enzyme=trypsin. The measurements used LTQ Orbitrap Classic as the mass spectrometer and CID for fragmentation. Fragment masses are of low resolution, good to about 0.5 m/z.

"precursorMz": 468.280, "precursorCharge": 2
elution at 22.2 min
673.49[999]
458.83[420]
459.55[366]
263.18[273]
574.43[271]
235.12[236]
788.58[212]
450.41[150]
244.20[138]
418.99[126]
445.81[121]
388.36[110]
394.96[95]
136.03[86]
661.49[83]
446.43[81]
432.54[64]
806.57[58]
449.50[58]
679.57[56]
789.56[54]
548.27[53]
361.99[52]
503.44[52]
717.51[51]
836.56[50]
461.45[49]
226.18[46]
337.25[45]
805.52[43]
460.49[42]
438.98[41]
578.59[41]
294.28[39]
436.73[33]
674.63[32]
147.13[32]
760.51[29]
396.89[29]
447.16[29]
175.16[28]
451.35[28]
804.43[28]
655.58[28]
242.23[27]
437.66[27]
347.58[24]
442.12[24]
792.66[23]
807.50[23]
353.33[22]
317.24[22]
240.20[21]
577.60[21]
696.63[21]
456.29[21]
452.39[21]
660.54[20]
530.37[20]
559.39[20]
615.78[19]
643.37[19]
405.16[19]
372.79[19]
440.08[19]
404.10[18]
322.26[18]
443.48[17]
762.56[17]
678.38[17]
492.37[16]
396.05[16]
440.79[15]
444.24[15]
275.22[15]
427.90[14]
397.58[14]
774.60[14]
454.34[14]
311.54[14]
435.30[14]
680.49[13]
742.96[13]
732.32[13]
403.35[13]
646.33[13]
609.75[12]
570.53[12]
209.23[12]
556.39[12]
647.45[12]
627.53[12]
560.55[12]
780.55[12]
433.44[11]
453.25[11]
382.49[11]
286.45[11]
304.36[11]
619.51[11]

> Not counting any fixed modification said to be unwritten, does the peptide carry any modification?
Negative.

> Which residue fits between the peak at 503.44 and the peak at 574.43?
The difference is 70.99, which corresponds to alanine (A), residue mass 71.04.

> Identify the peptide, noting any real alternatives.
VYVADIKK - near certain

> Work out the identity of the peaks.
y(1) = 147.13 | y(3) = 388.36 | y(4) = 503.44 | y(5) = 574.43 | y(6) = 673.49 | y(6)++ = 337.25 | y(7) = 836.56 | y(7)++ = 418.99 | b(2) = 263.18 | b(5) = 548.27 | b(6) = 661.49 | b(7) = 789.56 | y(6)-H2O = 655.58 | a(2) = 235.12 | prec-H2O++ = 458.83 | Y immonium = 136.03 | y(6) iso1 = 674.63